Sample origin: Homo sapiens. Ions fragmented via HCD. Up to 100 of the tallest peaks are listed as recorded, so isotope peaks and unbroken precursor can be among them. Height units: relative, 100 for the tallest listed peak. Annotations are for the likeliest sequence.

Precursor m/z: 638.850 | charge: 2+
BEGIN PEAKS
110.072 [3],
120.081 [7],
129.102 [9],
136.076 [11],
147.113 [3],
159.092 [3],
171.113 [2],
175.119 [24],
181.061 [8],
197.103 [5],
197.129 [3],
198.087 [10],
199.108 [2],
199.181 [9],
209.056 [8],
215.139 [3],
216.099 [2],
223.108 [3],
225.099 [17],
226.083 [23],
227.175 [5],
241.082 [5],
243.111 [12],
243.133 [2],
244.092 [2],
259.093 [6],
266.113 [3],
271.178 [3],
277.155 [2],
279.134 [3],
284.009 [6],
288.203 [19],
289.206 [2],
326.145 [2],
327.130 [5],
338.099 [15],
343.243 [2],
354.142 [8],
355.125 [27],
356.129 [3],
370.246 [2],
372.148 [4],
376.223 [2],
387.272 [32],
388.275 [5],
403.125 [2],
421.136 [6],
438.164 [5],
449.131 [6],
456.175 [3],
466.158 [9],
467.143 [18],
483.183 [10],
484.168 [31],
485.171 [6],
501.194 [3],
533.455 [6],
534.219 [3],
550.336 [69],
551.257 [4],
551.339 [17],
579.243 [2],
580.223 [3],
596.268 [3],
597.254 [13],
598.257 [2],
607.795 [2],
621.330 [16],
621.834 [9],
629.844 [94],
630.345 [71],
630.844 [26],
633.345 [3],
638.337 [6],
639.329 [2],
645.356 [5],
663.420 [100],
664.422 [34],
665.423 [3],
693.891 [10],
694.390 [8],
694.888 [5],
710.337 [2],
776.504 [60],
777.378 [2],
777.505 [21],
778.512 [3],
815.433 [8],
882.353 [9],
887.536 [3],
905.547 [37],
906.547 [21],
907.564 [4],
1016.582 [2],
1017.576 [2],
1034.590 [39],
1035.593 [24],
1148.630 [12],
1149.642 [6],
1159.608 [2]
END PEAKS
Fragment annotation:
- imm. Y, 136.08
- y(1), 175.12
- internal IL-CO, 199.18
- internal EI-CO, 215.14
- internal NE-CO, 216.10
- b(2)-H2O, 225.10
- b(2)-NH3, 226.08
- internal IL, 227.18
- internal EE-H2O, 241.08
- b(2), 243.11
- internal EI, 243.13
- internal NE, 244.09
- internal EE, 259.09
- y(2)-NH3, 271.18
- internal LY, 277.16
- y(2), 288.20
- y(2) M+1, 289.21
- b(3)-H2O, 354.14
- b(3)-NH3, 355.13
- b(3)-NH3 M+1, 356.13
- y(3)-NH3, 370.25
- b(3), 372.15
- internal LYV, 376.22
- y(3), 387.27
- y(3) M+1, 388.28
- b(4)-H2O, 483.18
- b(4)-NH3, 484.17
- b(4)-NH3 M+1, 485.17
- b(4), 501.19
- y(4), 550.34
- y(4) M+1, 551.34
- b(5)-H2O, 596.27
- b(5)-NH3, 597.25
- b(5)-NH3 M+1, 598.26
- precursor-H2O++, 629.84
- precursor-H2O++ M+1, 630.35
- precursor-H2O++ M+2, 630.84
- y(5), 663.42
- y(5) M+1, 664.42
- y(5) M+2, 665.42
- b(6)-NH3, 710.34
- y(6), 776.50
- y(6) M+1, 777.51
- y(6) M+2, 778.51
- y(7)-H2O, 887.54
- y(7), 905.55
- y(7) M+1, 906.55
- y(8)-H2O, 1016.58
- y(8), 1034.59
- y(8) M+1, 1035.59
- y(9), 1148.63
- y(9) M+1, 1149.64
Best candidate: QNEEILYVLR, probability 0.99
Bond coverage: 9 of 9 | Source protein: UDP-glucose:glycoprotein glucosyltransferase 2 (UGGT2, Q9NYU1) | Neutral mass: 1275.685 Da